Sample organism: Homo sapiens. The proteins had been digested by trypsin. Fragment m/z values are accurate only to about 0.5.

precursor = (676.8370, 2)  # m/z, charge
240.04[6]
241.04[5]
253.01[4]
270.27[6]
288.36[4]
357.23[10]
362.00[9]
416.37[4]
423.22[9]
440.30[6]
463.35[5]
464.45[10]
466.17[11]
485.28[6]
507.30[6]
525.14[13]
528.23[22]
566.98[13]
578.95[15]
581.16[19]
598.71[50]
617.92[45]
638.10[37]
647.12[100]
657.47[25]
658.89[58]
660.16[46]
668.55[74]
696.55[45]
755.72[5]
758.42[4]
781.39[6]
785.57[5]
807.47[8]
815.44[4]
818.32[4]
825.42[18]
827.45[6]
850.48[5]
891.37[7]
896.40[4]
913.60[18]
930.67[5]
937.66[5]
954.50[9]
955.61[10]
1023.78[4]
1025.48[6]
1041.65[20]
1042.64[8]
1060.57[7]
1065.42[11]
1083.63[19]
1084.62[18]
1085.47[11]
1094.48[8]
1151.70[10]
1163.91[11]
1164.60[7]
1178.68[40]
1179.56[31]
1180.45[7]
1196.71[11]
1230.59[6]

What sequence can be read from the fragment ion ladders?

Converting the precursor at m/z 676.8370 (2+) to neutral mass gives 1351.659 Da.

y ladder, starting at 19.018 for water plus a proton, read from the C-terminus:
y(n) 440.30: +421.28 = a gap, left open
y(n) 696.55: +256.25 = possibly K/Q + K/Q
y(n) 825.42: +128.87 = E
y(n) 954.50: +129.08 = E
y(n) 1083.63: +129.13 = E
How far from the last y ion to MH+? 269.04 = possibly L/I + R (order not shown)

Starting from a proton (1.007), the b series reads from the N-terminus:
b2 270.27: +269.26 = possibly L/I + R (order not shown)
b(n) 657.47: +387.20 = a gap, left open
b(n) 785.57: +128.10 = K/Q
b(n) 913.60: +128.03 = K/Q
b(n) 1041.65: +128.05 = K/Q
b(n) 1178.68: +137.03 = H
From: last b ion; to: whole peptide (MH+ - H2O); difference: 155.98 = R

Result: [269.26]EEE(K/Q)(K/Q)(K/Q)HR, incomplete where a mass is shown.

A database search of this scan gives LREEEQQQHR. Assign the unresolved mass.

269.26 Da is LR, whose residues add up to 269.185.
Whole peptide: calculated 1351.659 Da, measured 1351.659.

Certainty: 0.99
Peak labels:
* 696.55 = y_5+
* 1178.68 = b_9+
* 1179.56 = b_9+ iso1
* 657.47 = b_5+
* 1041.65 = b_8+
* 1083.63 = y_8+
* 825.42 = y_6+
* 913.60 = b_7+
* 954.50 = y_7+
* 1042.64 = b_8+ iso1
* 807.47 = y_6-H2O+
* 440.30 = y_3+
* 270.27 = b_2+
* 785.57 = b_6+